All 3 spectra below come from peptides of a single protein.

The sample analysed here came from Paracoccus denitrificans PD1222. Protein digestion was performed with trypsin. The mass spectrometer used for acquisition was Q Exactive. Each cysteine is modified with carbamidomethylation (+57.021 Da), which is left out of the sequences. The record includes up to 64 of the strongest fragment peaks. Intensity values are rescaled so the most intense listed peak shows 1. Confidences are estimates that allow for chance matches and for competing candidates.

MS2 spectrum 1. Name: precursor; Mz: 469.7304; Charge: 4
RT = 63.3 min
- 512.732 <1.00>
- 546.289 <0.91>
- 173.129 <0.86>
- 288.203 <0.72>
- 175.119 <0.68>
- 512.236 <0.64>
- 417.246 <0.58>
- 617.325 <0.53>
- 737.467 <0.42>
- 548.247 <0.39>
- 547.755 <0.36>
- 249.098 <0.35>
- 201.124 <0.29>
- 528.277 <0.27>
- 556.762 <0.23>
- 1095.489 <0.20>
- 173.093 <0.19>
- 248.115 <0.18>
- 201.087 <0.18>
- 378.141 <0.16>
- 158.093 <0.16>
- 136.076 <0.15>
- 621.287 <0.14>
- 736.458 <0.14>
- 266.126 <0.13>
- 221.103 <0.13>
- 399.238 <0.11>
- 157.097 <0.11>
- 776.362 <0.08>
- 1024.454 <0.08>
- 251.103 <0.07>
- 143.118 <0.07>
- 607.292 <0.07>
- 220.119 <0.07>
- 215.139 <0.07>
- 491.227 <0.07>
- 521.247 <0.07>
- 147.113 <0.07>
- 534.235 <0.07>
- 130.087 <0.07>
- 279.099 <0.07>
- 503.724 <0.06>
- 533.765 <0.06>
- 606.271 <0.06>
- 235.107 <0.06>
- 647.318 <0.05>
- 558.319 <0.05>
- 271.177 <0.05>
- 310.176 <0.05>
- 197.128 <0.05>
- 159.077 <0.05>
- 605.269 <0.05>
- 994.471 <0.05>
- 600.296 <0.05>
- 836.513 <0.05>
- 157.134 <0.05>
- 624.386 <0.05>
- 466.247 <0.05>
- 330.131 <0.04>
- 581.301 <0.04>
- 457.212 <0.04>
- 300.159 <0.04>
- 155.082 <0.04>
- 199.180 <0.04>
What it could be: {"QHELFRDDAFAEELR": "99%"}
Marked peaks:
| m/z | ion |
|---|---|
| 175.119 | y1+ +R |
| 288.203 | y2+ +L |
| 417.246 | y3+ +E |
| 546.289 | y4+ +E |
| 617.325 | y5+ +A |
| 266.126 | b2+ +QH |
| 521.247 | b8++ |
| 556.762 | b9++ +A |
| 158.093 | y1-NH3+ |
| 271.177 | y2-NH3+ |
| 399.238 | y3-H2O+ |
| 528.277 | y4-H2O+ |
| 600.296 | y5-NH3+ |
| 300.159 | y5-H2O++ |
| 248.115 | b2-H2O+ |
| 249.098 | b2-NH3+ |
| 378.141 | b3-NH3+ |
| 491.227 | b4-NH3+ |
| 1024.454 | b8-NH3+ |
| 512.236 | b8-H2O++ |
| 512.732 | b8-NH3++ |
| 1095.489 | b9-NH3+ |
| 547.755 | b9-H2O++ |
| 548.247 | b9-NH3++ |
| 621.287 | b10-H2O++ |
| 173.093 | AE-CO internal |
| 201.087 | AE internal |
| 330.131 | AEE internal |
| 534.235 | FRDD internal |

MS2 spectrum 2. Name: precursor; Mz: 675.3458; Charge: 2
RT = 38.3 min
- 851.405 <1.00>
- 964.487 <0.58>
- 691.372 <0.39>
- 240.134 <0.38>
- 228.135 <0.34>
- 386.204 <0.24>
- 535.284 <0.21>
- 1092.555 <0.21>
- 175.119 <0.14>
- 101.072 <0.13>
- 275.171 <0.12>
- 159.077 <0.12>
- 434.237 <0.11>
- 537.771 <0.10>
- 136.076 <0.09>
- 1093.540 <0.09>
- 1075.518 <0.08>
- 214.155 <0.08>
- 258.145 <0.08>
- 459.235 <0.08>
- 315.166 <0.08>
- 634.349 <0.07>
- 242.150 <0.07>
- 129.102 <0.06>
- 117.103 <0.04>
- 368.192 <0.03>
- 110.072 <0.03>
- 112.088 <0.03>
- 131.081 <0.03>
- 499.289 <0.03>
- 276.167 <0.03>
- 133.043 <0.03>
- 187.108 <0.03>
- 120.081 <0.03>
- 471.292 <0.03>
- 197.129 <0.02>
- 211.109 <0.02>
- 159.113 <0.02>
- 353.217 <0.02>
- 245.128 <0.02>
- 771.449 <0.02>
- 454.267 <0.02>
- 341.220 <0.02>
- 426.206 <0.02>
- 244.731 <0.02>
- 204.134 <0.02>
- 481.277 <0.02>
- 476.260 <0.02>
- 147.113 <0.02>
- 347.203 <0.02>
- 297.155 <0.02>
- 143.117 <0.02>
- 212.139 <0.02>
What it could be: {"ASVQICGVTSATR": "99%"}
Marked peaks:
| m/z | ion |
|---|---|
| 175.119 | y1+ +R |
| 276.167 | y2+ +T |
| 347.203 | y3+ +A |
| 434.237 | y4+ +S |
| 535.284 | y5+ +T |
| 634.349 | y6+ +V |
| 691.372 | y7+ +G |
| 851.405 | y8+ +C |
| 426.206 | y8++ |
| 964.487 | y9+ +I |
| 1092.555 | y10+ +Q |
| 159.077 | b2+ +AS |
| 258.145 | b3+ +V |
| 386.204 | b4+ +Q |
| 499.289 | b5+ +I |
| 1075.518 | y10-NH3+ |
| 537.771 | y10-H2O++ |
| 240.134 | b3-H2O+ |
| 368.192 | b4-H2O+ |
| 481.277 | b5-H2O+ |
| 131.081 | a2+ |
| 471.292 | a5+ |
| 159.113 | SV-CO internal |
| 187.108 | SV internal |
| 214.155 | QI-CO internal |
| 228.135 | VQ internal |
| 242.150 | QI internal |
| 297.155 | SVQ-H2O internal |
| 315.166 | SVQ internal |
| 341.220 | VQI internal |
| 101.072 | immonium Q |
| 112.088 | immonium R-NH3 |
| 133.043 | immonium C(cam) |

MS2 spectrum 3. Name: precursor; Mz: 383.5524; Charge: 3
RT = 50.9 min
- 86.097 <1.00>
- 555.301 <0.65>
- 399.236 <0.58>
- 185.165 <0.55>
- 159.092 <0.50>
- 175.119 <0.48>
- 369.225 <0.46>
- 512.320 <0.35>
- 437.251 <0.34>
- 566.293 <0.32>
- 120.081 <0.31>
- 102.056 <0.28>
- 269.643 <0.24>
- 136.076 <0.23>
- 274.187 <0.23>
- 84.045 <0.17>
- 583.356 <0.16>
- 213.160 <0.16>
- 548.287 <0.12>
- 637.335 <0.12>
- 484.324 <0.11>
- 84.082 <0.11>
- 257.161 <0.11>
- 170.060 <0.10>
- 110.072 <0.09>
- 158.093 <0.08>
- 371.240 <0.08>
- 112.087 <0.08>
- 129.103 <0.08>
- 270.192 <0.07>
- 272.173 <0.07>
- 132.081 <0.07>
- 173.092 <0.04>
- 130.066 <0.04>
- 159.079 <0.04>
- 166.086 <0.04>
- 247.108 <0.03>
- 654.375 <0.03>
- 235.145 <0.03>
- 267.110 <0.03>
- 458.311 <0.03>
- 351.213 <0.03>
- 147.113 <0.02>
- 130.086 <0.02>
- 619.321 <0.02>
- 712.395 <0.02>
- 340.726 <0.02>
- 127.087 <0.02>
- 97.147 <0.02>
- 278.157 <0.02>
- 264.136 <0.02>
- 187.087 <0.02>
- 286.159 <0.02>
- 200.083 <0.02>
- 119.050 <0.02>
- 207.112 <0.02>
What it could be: {"RLELAEYVR": "99%"}
Marked peaks:
| m/z | ion |
|---|---|
| 175.119 | y1+ +R |
| 274.187 | y2+ +V |
| 437.251 | y3+ +Y |
| 566.293 | y4+ +E |
| 637.335 | y5+ +A |
| 270.192 | b2+ +RL |
| 399.236 | b3+ +E |
| 512.320 | b4+ +L |
| 583.356 | b5+ +A |
| 712.395 | b6+ +E |
| 158.093 | y1-NH3+ |
| 257.161 | y2-NH3+ |
| 548.287 | y4-H2O+ |
| 619.321 | y5-H2O+ |
| 127.087 | b2-NH3++ |
| 371.240 | a3+ |
| 484.324 | a4+ |
| 84.045 | immonium E-H2O |
| 86.097 | immonium L/I |
| 102.056 | immonium E |
| 112.087 | immonium R-NH3 |
| 136.076 | immonium Y |

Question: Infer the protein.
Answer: 2,3-dihydroxybenzoate-AMP ligase (Pden_2386, A1B4N1).

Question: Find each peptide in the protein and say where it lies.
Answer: RLELAEYVR (110-118), QHELFRDDAFAEELR (130-144), ASVQICGVTSATR (214-226).

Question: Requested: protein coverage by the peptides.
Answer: The covered part amounts to 37 of 540 residues (7%).